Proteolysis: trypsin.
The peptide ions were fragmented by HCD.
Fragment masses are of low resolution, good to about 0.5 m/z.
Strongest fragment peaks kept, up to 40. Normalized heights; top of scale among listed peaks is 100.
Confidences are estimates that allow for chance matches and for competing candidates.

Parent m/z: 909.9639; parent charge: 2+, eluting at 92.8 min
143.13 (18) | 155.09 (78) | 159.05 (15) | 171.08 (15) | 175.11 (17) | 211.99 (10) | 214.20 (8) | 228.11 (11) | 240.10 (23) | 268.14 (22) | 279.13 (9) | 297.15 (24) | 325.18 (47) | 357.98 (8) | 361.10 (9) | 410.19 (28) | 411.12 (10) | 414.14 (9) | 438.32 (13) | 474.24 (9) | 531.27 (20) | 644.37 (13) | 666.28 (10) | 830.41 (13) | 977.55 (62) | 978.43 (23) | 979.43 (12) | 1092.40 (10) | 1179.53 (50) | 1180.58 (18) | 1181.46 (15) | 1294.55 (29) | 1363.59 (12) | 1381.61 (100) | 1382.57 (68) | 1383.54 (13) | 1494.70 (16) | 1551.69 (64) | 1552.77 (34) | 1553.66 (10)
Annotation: y1 +R (175.11) | y2 +W (361.10) | y3 +L (474.24) | y4 +G (531.27) | y5 +I (644.37) | y6 +W (830.41) | y7 +F (977.55) | y8 +D (1092.40) | y9 +S (1179.53) | y10 +D (1294.55) | y11 +S (1381.61) | y12 +I (1494.70) | y13 +G (1551.69) | b2 +PG (155.09) | b3 +I (268.14) | b4 +G (325.18) | b5 +I (438.32) | y11-H2O (1363.59) | a3 (240.10) | a4 (297.15) | a5 (410.19) | W immonium (159.05) | y7 isotope (978.43) | y9 isotope (1180.58) | y11 isotope (1382.57) | y13 isotope (1552.77)
Leading candidate: PGIGISDSDFWIGLWR - 99%
PTMs: none
Cleavages seen: 14 of 15
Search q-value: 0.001
Residues the ladder does not order: P1-G2